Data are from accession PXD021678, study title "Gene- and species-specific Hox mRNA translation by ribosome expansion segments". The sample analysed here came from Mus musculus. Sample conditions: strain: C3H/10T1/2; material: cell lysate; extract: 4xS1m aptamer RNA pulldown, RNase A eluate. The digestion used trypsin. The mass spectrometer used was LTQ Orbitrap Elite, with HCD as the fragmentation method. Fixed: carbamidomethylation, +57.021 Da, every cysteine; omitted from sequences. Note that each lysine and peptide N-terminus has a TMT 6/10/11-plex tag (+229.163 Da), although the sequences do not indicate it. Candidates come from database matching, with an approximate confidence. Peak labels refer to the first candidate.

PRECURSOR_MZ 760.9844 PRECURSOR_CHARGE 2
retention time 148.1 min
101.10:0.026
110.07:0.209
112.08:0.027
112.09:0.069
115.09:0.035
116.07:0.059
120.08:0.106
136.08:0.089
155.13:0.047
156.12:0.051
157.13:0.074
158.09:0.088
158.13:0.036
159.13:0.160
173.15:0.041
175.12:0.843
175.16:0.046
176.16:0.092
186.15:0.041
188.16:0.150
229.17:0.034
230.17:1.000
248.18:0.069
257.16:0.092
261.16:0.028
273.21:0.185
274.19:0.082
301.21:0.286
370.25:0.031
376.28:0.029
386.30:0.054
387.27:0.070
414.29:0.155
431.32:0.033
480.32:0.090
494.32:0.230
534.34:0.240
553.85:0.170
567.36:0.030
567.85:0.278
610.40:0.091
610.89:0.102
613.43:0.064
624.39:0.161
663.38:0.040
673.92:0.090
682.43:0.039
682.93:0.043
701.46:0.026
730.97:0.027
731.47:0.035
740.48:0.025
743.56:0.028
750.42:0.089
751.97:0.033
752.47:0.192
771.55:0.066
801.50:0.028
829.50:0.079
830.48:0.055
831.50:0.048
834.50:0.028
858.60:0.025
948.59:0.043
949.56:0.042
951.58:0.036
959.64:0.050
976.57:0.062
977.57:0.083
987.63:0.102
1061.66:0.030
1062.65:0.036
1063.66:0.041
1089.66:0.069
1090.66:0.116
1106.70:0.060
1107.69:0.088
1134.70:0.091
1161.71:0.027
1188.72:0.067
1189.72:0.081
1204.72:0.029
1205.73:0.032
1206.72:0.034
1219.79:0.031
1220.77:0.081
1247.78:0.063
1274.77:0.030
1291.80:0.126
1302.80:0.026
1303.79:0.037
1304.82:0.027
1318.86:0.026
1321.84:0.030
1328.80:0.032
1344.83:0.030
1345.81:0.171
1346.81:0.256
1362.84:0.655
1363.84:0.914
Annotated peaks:
175.12 → y1
274.19 → y2
387.27 → y3
534.34 → y4
663.38 → y5
750.42 → y6
1220.77 → y8
301.21 → b1
414.29 → b2
771.55 → b3
987.63 → b5
494.32 → b5++
1134.70 → b6
567.85 → b6++
1247.78 → b7
624.39 → b7++
673.92 → b8++
158.09 → y1-NH3
257.16 → y2-NH3
370.25 → y3-NH3
1089.66 → y7-H2O
1090.66 → y7-NH3
273.21 → a1
386.30 → a2
743.56 → a3
959.64 → a5
1106.70 → a6
1219.79 → a7
751.97 → precursor-H2O++
752.47 → precursor-NH3++
112.09 → immonium R-NH3
120.08 → immonium F
230.17 → intact tag
First choice: ALKSEFLVR
How sure: high, 99%
Next best: nothing close
Mods: only the fixed ones | Molecular formula: C65[13C]8H123N15[15N]2O17 | Precursor mass error: +3.3 ppm | Cleavages seen: 8 of 8 | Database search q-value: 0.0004 | Residues whose order the peaks leave open: none